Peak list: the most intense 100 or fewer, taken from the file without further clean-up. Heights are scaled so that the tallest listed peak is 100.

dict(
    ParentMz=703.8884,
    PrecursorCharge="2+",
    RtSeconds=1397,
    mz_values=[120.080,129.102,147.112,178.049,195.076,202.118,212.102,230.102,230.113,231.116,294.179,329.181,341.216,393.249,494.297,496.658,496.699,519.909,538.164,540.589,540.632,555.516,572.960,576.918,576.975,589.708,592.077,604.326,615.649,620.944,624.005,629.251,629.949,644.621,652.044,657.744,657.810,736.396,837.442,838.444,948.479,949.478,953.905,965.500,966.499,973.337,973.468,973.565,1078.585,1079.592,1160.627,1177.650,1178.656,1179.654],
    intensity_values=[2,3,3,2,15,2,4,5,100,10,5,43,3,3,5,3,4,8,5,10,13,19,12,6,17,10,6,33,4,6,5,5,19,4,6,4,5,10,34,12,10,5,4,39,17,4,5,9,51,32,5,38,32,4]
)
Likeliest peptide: TQVLQTNQTVFK (almost certain, 99%)
Modified residues: none; Molecular formula: C62H103N17O20; Calculated mass: 1405.7565 Da; Precursor mass error: +4.1 ppm; Bond coverage: 9 of 11; From protein: Cilia- and flagella-associated protein 206 (SS50377_14127, V6LNB8); Protein positions: 770-781; Measured neutral mass: 1405.762 Da
Ions assigned:
m/z 120.080: Imm-F
m/z 129.102: y1-H2O
m/z 147.112: y1
m/z 202.118: a2
m/z 212.102: b2-H2O
m/z 230.113: b2
m/z 231.116: b2 13C
m/z 294.179: y2
m/z 329.181: b3
m/z 341.216: int. QVL
m/z 393.249: y3
m/z 494.297: y4
m/z 736.396: y6
m/z 837.442: y7
m/z 838.444: y7 13C
m/z 948.479: y8-NH3
m/z 949.478: y8-NH3 13C
m/z 965.500: y8
m/z 966.499: y8 13C
m/z 1078.585: y9
m/z 1079.592: y9 13C
m/z 1160.627: y10-NH3
m/z 1177.650: y10
m/z 1178.656: y10 13C
m/z 1179.654: y10 13C2

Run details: In terms of species, the sample is from Spironucleus salmonicida. Recorded for this sample: extract: native anti-HA co-immunoprecipitation eluate. Cleavage enzyme: trypsin. Note that the instrument was Orbitrap Fusion Lumos.